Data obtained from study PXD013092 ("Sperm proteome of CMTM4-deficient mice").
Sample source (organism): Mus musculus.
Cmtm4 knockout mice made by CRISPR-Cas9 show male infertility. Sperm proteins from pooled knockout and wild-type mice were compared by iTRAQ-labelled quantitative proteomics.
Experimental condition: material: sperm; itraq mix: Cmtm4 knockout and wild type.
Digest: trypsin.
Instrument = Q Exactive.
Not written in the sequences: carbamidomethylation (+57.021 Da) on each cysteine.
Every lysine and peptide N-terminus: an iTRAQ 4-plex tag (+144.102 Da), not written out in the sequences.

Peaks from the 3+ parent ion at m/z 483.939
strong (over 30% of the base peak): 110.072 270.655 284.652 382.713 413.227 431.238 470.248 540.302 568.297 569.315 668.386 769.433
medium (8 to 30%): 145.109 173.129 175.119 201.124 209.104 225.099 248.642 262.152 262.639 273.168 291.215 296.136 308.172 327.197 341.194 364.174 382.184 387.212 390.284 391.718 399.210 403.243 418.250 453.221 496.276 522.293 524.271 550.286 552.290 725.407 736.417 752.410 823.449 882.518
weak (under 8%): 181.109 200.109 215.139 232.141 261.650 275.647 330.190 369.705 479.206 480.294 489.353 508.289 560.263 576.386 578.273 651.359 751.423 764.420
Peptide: QGTHITVVAHSR - 0.90; alternatively LM[Oxidation]YIVTFMK - 0.05
More than one peptide fits the precursor and some of the fragments.
Chemical formula: C59[13C]3H104N21[15N]O18 | Matched intensity: 76% | Observed mass: 1448.795 Da
Assignments (first sequence):
immonium H: 110.072
whole tag: 145.109
internal TV-CO: 173.129
y1: 175.119
internal AH-CO: 181.109
y3^2+: 200.109
internal TV: 201.124
internal AH: 209.104
internal IT: 215.139
internal HS: 225.099
y2: 262.152
b1: 273.168
b4-H2O^2+: 275.647
b4^2+: 284.652
internal GTH: 296.136
internal VAH: 308.172
b2: 330.190
b5^2+: 341.194
y3-NH3: 382.184
b6-H2O^2+: 382.713
b6^2+: 391.718
y3: 399.210
a3: 403.243
b3-H2O: 413.227
b3: 431.238
y4-NH3: 453.221
y4: 470.248
a4: 540.302
b4-H2O: 550.286
y5-NH3: 552.290
b4: 568.297
y5: 569.315
y6-NH3: 651.359
y6: 668.386
p^2+: 725.407
y7-H2O: 751.423
y7-NH3: 752.410
b6-H2O: 764.420
y7: 769.433
y8: 882.518